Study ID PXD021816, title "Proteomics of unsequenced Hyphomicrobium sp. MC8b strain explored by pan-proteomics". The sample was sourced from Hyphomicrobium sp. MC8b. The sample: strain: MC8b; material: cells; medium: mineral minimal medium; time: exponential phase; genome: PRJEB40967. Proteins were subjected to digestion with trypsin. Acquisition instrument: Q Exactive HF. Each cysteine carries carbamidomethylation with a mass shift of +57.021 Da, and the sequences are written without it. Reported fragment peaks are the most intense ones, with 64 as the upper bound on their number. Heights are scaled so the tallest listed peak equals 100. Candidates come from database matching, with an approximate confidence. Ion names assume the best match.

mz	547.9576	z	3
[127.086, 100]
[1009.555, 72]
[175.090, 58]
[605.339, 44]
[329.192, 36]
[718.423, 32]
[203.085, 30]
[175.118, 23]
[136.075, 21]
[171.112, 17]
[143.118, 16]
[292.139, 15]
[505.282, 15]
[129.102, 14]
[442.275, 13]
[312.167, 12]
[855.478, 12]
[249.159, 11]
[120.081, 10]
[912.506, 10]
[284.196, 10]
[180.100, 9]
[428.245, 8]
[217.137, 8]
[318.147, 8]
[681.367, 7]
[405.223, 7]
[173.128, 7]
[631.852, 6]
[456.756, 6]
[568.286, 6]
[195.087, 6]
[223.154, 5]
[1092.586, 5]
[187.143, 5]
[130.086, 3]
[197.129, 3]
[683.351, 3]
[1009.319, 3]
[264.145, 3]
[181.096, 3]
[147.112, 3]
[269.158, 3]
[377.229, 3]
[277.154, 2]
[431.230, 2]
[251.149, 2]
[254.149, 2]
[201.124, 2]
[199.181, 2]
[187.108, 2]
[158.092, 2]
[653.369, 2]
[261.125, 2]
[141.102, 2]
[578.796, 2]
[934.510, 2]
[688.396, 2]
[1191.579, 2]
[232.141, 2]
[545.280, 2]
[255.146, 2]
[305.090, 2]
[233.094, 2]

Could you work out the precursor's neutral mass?
1640.851 Da, obtained as 3 × (m/z − 1.00728).

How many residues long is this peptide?
15 residues.

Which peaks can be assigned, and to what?
175.118	y1 +R
232.141	y2 +G
329.192	y3 +P
442.275	y4 +L
605.339	y5 +Y
718.423	y6 +I
855.478	y7 +H
428.245	y7++
912.506	y8 +G
456.756	y8++
1009.555	y9 +P
505.282	y9++
578.796	y10++ +M(+15.99)
203.085	b2 +AM
158.092	y1-NH3
312.167	y3-NH3
1092.586	y10-CH4SO
175.090	a2
143.118	internal LG-CO
171.112	internal LG
195.087	internal GH
223.154	internal HI-CO
249.159	internal IY-CO
251.149	internal HI
261.125	internal IM(+15.99)
277.154	internal IY
284.196	internal LGI
292.139	internal PGH
318.147	internal GIM(+15.99)
405.223	internal PGHI
431.230	internal LGIM(+15.99)
568.286	internal PGHIY
681.367	internal PGHIYL
136.075	Imm-Y

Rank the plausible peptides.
{"AMLGIM(+15.99)PGHIYLPGR": "very high"}

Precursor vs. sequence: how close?
Since the calculated m/z is 547.9583, the error works out to -1.3 ppm.